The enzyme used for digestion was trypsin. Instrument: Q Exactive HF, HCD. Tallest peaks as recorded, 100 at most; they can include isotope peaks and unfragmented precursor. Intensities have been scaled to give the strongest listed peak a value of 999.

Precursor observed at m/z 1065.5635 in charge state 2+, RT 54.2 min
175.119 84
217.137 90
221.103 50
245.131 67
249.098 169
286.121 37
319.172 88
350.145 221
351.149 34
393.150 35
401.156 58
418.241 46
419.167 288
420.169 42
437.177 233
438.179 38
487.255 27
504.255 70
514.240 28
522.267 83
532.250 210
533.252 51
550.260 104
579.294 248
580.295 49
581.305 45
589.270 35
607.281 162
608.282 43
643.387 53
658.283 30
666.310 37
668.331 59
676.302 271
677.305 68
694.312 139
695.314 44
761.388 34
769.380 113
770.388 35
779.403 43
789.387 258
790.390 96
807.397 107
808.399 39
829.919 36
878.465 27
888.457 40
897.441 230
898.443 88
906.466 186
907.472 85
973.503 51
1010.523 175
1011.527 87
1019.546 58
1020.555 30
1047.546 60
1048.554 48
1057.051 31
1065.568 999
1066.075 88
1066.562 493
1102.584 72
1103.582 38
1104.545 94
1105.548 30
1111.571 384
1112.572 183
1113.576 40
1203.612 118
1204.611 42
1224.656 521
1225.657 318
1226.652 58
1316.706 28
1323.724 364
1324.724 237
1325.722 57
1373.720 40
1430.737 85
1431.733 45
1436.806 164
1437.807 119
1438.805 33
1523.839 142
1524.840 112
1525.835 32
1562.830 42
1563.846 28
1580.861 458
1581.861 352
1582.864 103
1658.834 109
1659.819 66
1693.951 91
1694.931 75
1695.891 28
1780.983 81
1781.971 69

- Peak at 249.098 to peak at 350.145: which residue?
  Spacing 101.047 -> threonine (T), residue mass 101.048.

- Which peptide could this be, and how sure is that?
  (pyro)-QHTSLGSLVLTIQTSYVGSR, probability 0.99

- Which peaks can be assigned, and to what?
  y1+ at 175.119, y3+ at 319.172, y4+ at 418.241, y6+ at 668.331, y7+ at 769.380, y8+ at 897.441, y9+ at 1010.523, y10+ at 1111.571, y11+ at 1224.656, y12+ at 1323.724, y13+ at 1436.806, y14+ at 1523.839, y15+ at 1580.861, y16+ at 1693.951, y17+ at 1780.983, b2+ at 249.098, b3+ at 350.145, b4+ at 437.177, b5+ at 550.260, b6+ at 607.281, b7+ at 694.312, b8+ at 807.397, b9+ at 906.466, b10+ at 1019.546, b4-H2O+ at 419.167, b5-H2O+ at 532.250, b6-H2O+ at 589.270, b7-H2O+ at 676.302, b8-H2O+ at 789.387, b9-H2O+ at 888.457, b11-H2O+ at 1102.584, a2+ at 221.103, a5+ at 522.267, a8+ at 779.403, a9+ at 878.465, precursor-NH3++ at 1057.051, precursor++ at 1065.568, b3+ 13C at 351.149, b4-H2O+ 13C at 420.169, b4+ 13C at 438.179, b5-H2O+ 13C at 533.252, b6+ 13C at 608.282, b7-H2O+ 13C at 677.305, b7+ 13C at 695.314, y7+ 13C at 770.388, b8-H2O+ 13C at 790.390, b8+ 13C at 808.399, y8+ 13C at 898.443, b9+ 13C at 907.472, y9+ 13C at 1011.527, b10+ 13C at 1020.555, precursor++ 13C at 1066.075, b11-H2O+ 13C at 1103.582, y10+ 13C at 1112.572, y10+ 13C2 at 1113.576, y11+ 13C at 1225.657, y11+ 13C2 at 1226.652, y12+ 13C at 1324.724, y12+ 13C2 at 1325.722, y13+ 13C at 1437.807, y13+ 13C2 at 1438.805, y14+ 13C at 1524.840, y14+ 13C2 at 1525.835, y15+ 13C at 1581.861, y15+ 13C2 at 1582.864, y17+ 13C at 1781.971

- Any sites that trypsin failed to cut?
  Zero.

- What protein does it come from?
  Alpha-2-macroglobulin like 1 (A2ML1, F1MB32), residues 1344 to 1363.

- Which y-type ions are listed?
  y1, y3, y4, y6, y7, y8, y9, y10, y11, y12, y13, y14, y15, y16 and y17.